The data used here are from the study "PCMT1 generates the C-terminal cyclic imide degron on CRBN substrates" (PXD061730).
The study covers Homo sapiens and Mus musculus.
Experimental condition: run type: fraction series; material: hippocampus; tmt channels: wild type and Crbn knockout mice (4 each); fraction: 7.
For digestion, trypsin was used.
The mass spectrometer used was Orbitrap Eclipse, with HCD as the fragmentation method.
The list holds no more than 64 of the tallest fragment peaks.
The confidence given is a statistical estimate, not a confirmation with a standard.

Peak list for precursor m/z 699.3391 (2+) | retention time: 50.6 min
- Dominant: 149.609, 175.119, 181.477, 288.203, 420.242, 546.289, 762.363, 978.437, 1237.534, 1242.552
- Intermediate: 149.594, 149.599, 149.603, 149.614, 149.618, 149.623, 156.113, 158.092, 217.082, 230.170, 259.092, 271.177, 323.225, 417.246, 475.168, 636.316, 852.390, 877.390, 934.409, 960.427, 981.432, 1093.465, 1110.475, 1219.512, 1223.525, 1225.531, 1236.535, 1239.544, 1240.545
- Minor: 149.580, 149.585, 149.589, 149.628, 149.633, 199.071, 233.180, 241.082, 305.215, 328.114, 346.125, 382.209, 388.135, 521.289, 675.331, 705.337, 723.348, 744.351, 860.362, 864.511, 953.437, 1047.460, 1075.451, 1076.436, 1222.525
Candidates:
1. [TMTpro]-DTDSEEEIR (confidence 0.99)
Mods: a TMTpro tag on the N-terminus; Theoretical neutral mass: 1396.6643 Da; Mass error: -0.4 ppm; Backbone bonds with an ion: 8 of 8; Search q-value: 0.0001; Observed mass: 1396.664 Da; Order not shown by the fragments: none
Matched peaks: 158.092: y1-NH3 | 175.119: y1 | 199.071: int TD-H2O | 217.082: int TD | 241.082: int EE-H2O | 259.092: int EE | 271.177: y2-NH3 | 288.203: y2 | 305.215: cleaved tag | 328.114: int SEE-H2O | 346.125: int SEE | 388.135: int EEE | 417.246: y3 | 420.242: b1 | 475.168: int SEEE | 521.289: b2 | 546.289: y4 | 636.316: b3 | 675.331: y5 | 705.337: b4-H2O | 723.348: b4 | 744.351: y6-H2O | 762.363: y6 | 852.390: b5 | 860.362: y7-NH3 | 877.390: y7 | 953.437: a6 | 960.427: y8-H2O | 978.437: y8 | 981.432: b6 | 1110.475: b7